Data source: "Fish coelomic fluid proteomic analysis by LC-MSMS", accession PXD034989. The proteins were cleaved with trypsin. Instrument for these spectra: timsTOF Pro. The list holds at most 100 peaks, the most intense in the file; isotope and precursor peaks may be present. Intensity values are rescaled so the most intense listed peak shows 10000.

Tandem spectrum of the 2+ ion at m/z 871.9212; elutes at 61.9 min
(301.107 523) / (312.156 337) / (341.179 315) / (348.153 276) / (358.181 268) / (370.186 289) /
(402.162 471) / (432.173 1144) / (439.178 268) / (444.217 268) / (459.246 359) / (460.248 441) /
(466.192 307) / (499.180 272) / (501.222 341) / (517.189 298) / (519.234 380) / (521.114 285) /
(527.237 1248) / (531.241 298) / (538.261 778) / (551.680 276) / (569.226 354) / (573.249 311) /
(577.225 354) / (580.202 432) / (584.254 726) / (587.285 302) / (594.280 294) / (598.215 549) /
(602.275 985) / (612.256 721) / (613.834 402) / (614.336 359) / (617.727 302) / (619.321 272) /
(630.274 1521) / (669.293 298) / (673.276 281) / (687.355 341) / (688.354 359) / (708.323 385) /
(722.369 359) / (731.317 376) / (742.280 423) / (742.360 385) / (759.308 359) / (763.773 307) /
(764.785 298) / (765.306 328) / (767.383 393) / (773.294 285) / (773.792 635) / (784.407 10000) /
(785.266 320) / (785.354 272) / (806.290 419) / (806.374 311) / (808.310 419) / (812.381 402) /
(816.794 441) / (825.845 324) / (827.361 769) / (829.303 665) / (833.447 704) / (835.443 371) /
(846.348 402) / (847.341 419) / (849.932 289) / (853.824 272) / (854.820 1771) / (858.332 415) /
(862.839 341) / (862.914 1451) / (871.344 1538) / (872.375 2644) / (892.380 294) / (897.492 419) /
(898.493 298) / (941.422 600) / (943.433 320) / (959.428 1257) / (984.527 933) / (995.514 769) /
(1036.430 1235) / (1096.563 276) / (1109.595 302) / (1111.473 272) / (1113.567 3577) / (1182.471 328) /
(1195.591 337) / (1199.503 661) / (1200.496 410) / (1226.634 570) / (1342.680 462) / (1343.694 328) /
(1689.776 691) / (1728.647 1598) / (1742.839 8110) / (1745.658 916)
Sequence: GENTDIESIPLDFHR
Match confidence: 0.99
Calculated mass: 1741.8271 Da | Intensity explained: 48% | Backbone bonds with an ion: 8 of 14 | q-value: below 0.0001 | Measured neutral mass: 1741.828 Da | Residues the ladder does not order: G1-T4, L11-D12, F13-R15
Peak identities: 402.162: b4; 459.246: y3; 499.180: b5-H2O; 517.189: b5; 602.275: a6; 612.256: b6-H2O; 613.834: y10++; 614.336: y10++ M+1; 630.274: b6; 687.355: y5; 731.317: a7; 742.280: b7-NH3; 759.308: b7; 767.383: y6-NH3; 784.407: y6; 846.348: b8; 862.914: prec-H2O++; 897.492: y7; 898.493: y7 M+1; 941.422: b9-H2O; 959.428: b9; 984.527: y8; 1113.567: y9; 1226.634: y10; 1742.839: prec